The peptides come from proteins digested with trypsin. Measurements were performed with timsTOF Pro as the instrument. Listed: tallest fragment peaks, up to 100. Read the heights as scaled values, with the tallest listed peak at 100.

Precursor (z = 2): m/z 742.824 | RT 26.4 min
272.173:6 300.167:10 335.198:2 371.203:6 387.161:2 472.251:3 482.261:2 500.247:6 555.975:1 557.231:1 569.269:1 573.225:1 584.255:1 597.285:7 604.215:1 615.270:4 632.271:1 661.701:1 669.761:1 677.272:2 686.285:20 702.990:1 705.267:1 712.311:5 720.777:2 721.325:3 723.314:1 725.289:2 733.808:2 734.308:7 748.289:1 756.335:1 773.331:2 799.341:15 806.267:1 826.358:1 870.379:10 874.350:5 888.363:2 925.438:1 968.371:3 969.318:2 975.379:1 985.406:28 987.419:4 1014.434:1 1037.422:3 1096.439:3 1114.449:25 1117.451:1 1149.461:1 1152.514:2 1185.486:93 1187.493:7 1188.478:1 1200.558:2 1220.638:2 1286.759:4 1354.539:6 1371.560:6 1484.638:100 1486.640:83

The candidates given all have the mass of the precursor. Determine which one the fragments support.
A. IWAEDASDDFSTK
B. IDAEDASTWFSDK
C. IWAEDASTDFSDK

IWAEDASDDFSTK (A).

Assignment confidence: secure
Annotated peaks:
m/z 272.17: a2
m/z 300.17: b2
m/z 371.20: b3
m/z 387.16: int WAE
m/z 472.25: a4
m/z 482.26: y4
m/z 500.25: b4
m/z 597.29: y5
m/z 615.27: b5
m/z 677.27: y12-H2O^2+
m/z 686.29: y12^2+
m/z 712.31: y6
m/z 734.31: prec-NH3^2+
m/z 799.34: y7
m/z 870.38: y8
m/z 888.36: b8
m/z 968.37: y9-NH3
m/z 985.41: y9
m/z 1096.44: y10-H2O
m/z 1114.45: y10
m/z 1185.49: y11
m/z 1354.54: y12-NH3
m/z 1371.56: y12
m/z 1484.64: prec